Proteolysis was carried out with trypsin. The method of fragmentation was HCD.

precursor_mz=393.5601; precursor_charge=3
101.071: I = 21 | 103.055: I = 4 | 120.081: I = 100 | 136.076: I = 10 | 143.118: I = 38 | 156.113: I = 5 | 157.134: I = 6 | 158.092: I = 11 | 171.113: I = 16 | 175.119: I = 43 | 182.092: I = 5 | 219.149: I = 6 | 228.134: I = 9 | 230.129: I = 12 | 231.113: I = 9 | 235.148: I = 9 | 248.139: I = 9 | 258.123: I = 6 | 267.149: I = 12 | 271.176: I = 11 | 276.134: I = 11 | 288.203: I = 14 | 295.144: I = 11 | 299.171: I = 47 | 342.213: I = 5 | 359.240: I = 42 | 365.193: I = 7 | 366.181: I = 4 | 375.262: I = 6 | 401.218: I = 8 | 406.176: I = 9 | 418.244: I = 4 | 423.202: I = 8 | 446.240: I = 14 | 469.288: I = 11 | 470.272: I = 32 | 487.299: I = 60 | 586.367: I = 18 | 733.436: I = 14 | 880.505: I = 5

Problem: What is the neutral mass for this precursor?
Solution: Computed: 1177.658 Da. Method: (m/z − 1.00728) × 3.

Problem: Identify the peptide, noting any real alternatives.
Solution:
* AVQFFVQALR	0.99

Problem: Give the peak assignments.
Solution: immonium Q = 101.071, immonium F = 120.081, a2 = 143.118, y1-NH3 = 158.092, b2 = 171.113, y1 = 175.119, internal VQ = 228.134, internal QF-CO = 248.139, internal FF-CO = 267.149, a3 = 271.176, internal QF = 276.134, y2 = 288.203, internal FF = 295.144, b3 = 299.171, y3-NH3 = 342.213, y3 = 359.240, a4 = 418.244, internal QFF = 423.202, b4 = 446.240, y4-H2O = 469.288, y4-NH3 = 470.272, y4 = 487.299, y5 = 586.367, y6 = 733.436, y7 = 880.505

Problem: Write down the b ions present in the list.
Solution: b2, b3 and b4.

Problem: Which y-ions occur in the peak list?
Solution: y1, y2, y3, y4, y5, y6 and y7.